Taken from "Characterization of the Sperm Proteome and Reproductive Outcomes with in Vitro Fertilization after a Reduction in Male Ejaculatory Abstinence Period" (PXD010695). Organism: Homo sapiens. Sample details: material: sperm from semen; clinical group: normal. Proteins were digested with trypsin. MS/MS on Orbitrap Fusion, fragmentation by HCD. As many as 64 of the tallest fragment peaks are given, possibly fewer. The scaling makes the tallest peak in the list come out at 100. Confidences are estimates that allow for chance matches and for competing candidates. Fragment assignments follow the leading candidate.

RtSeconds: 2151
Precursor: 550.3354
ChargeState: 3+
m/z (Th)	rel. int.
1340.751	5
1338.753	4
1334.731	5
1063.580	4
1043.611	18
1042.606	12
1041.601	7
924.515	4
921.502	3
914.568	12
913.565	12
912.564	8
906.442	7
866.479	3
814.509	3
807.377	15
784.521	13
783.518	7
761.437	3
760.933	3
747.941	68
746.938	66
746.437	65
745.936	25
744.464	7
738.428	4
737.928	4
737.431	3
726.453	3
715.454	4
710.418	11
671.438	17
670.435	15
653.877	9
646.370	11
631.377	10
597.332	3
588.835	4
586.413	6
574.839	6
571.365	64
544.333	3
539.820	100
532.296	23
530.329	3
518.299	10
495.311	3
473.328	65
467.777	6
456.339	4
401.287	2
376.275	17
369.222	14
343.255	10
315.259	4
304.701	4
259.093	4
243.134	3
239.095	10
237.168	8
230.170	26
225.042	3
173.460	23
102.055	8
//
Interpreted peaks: 539.820: y7²⁺, 473.328: y2, 571.365: b3, 230.170: whole tag, 376.275: y1, 670.435: b4, 369.222: y4²⁺, 343.255: b1, 653.877: y9²⁺, 912.564: b6, 102.055: imm E, 237.168: y2²⁺, 783.518: b5, 586.413: y3, 456.339: b2, 1063.580: b7, 315.259: a1, 737.431: y4, 544.333: precursor-H2O³⁺, 866.479: y5, 597.332: y8²⁺
Peptide: (+229.16)-ILDVLEEIPK(+229.16) plus a sodium ion in place of a proton (+21.982 Da), site not determined
How sure: 90%
Source protein: NADH dehydrogenase [ubiquinone] 1 alpha subcomplex subunit 5 (NDUFA5, Q16718)
Species: Homo sapiens